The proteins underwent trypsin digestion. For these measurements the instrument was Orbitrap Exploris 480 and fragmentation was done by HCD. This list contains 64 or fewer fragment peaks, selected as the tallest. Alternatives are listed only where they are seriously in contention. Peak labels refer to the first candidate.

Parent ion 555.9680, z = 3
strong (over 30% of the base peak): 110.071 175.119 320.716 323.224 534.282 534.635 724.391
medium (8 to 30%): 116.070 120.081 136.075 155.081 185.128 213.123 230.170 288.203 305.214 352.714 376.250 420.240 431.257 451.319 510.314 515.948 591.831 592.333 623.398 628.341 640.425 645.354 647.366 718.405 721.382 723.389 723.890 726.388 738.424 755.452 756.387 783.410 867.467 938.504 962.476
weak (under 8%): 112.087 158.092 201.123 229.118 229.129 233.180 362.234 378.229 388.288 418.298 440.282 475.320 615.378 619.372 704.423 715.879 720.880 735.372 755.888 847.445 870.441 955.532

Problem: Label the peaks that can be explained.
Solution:
* 175.119 = y1 +R
* 288.203 = y2 +L
* 704.423 = y5 +IM(ox)R
* 352.714 = y5++
* 420.240 = b1 +(tmtpro)-D
* 534.282 = b2 +N
* 647.366 = b3 +L
* 718.405 = b4 +A
* 847.445 = b5 +E
* 962.476 = b6 +D
* 158.092 = y1-NH3
* 640.425 = y5-CH4SO
* 320.716 = y5-CH4SO++
* 755.452 = y6-CH4SO
* 955.532 = y8-CH4SO
* 619.372 = a3
* 534.635 = precursor-CH4SO+++
* 112.087 = imm. R-NH3
* 305.214 = cleaved tag

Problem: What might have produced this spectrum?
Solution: (tmtpro)-DNLAEDIM(ox)RLR
P(correct): 99%
Close rivals: -

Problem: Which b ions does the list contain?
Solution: b1, b2, b3, b4, b5 and b6.

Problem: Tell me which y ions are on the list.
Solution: y1, y2 and y5.

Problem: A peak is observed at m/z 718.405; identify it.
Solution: The identity of the m/z 718.405 peak is b4: the first 4 residues (DNLA), charge 1+.

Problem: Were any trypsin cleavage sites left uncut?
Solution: 1, after R9.